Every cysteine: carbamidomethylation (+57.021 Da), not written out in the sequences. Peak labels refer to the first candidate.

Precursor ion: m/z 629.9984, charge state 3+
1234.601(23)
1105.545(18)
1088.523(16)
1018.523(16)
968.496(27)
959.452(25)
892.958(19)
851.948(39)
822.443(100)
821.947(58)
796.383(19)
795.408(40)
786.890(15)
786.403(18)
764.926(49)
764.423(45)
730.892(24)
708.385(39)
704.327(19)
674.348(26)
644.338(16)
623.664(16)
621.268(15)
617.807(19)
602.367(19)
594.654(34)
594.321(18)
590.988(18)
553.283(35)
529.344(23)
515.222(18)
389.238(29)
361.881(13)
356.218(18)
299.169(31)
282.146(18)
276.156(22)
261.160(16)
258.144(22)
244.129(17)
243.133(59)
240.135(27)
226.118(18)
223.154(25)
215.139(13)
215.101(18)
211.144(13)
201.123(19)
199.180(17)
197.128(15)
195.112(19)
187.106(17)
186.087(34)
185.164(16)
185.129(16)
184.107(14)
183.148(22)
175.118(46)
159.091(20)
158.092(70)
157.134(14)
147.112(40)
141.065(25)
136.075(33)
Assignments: 147.112 = y1; 158.092 = a2; 186.087 = b2; 258.144 = y2-H2O; 276.156 = y2; 282.146 = b3-NH3; 299.169 = b3; 356.218 = internal LEI; 389.238 = y3; 553.283 = y9++; 617.807 = y10++; 674.348 = y11++; 730.892 = y12++; 786.403 = y13-H2O++; 786.890 = y13-NH3++; 795.408 = y13++; 851.948 = y14++; 968.496 = y8; 1088.523 = y9-NH3; 1105.545 = y9; 1234.601 = y10
Call: NALEIIEHAEEHLIEK
How sure: 0.99
Not ruled out: nothing close
Modifications: none
Theoretical neutral mass: 1886.9738 Da
Error: -0.2 ppm
Matched intensity: 35%
Cleavages seen: 10 of 15
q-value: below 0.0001
From protein: HTH-type transcriptional regulator (BATR1942_14855, A0ABM5M160)
Residues: 4-19
Species: Bacillus atrophaeus
Measured neutral mass: 1886.973 Da
Residues the ladder does not order: N1-A2, A9-L13

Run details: Origin (species): Bacillus atrophaeus ATCC 9372. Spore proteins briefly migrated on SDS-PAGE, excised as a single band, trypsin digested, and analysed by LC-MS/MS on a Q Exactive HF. Digest: trypsin. Instrument: Q Exactive HF.